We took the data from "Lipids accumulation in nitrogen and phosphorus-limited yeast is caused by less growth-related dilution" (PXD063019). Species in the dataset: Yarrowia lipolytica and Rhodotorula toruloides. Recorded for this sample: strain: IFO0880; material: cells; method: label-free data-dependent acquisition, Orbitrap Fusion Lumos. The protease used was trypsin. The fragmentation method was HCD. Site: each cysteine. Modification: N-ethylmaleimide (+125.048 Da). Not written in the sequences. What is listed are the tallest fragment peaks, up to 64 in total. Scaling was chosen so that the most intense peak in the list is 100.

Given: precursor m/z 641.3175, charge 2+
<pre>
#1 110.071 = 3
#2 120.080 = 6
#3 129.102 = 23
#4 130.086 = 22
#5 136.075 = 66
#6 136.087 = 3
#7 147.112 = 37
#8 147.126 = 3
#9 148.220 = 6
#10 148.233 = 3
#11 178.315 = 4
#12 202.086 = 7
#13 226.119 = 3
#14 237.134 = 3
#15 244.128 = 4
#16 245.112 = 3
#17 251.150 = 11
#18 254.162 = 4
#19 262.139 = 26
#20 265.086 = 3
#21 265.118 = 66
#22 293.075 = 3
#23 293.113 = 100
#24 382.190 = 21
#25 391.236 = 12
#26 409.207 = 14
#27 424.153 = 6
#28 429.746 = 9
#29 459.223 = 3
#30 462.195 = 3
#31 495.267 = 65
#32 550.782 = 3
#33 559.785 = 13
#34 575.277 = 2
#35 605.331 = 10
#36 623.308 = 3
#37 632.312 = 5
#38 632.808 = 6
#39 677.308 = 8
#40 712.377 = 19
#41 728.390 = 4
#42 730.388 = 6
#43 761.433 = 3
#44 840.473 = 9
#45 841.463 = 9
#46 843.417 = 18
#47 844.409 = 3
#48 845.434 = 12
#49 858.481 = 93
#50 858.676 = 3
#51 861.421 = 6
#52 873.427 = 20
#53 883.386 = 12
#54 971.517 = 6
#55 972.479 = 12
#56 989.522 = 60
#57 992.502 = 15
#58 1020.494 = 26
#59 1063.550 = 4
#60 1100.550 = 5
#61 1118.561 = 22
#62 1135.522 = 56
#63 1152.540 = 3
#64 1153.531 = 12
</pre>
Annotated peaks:
120.08,imm F
129.10,y1-H2O
130.09,y1-NH3
136.08,imm Y
147.11,y1
244.13,y2-H2O
245.11,y2-NH3
254.16,internal PR
262.14,y2
265.12,a2
293.11,b2
409.21,y3
424.15,b3
429.75,y7^2
459.22,internal PVFD
495.27,y8^2
550.78,y9-H2O^2
559.79,y9^2
605.33,y5
632.31,precursor-H2O^2
632.81,precursor-NH3^2
677.31,b5
712.38,internal PRPVFD
761.43,y6
840.47,y7-H2O
841.46,y7-NH3
845.43,a7
858.48,y7
873.43,b7
971.52,y8-H2O
989.52,y8
992.50,a8
1020.49,b8
1100.55,y9-H2O
1118.56,y9
1135.52,b9
Rank 1: YEMPRPVFDK
Assignment confidence: very strong
Also possible: -
Precursor mass error: -1.5 ppm
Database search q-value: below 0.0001
Measured neutral mass: 1280.620 Da
Peptide ends: one end was not made by the enzyme
Order not shown by the fragments: P6-V7